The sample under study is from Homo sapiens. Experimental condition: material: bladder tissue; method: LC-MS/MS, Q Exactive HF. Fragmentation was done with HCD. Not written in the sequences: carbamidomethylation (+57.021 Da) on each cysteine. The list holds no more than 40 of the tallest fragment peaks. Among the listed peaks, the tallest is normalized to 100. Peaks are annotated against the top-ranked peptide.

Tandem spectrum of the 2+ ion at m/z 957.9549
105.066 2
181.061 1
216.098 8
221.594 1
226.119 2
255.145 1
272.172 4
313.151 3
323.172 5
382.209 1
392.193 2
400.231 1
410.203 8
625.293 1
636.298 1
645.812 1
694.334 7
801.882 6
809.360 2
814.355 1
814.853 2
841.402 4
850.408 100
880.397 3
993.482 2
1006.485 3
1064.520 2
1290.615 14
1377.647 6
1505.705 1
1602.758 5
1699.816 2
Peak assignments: 272.17 y2 +PR, 400.23 y3 +Q, 694.33 y5 +MY, 809.36 y6 +D, 880.40 y7 +A, 993.48 y8 +L, 1064.52 y9 +A, 1290.62 y11 +PE, 645.81 y11++, 1377.65 y12 +S, 1505.71 y13 +Q, 1602.76 y14 +P, 801.88 y14++, 1699.82 y15 +P, 850.41 y15++, 216.10 b2 +SQ, 313.15 b3 +P, 410.20 b4 +P, 625.29 b6 +QS, 255.15 y2-NH3, 841.40 y15-H2O++, 392.19 b4-H2O, 382.21 a4, 226.12 int(QP), 323.17 int(QPP), 636.30 int(PPQSPE)
Hits:
1. SQPPQSPEALADMYQPR 99%
Mods: none; Formula: C82H127N23O28S; Error: +0.6 ppm; Bond coverage: 12 of 16; Organism: Homo sapiens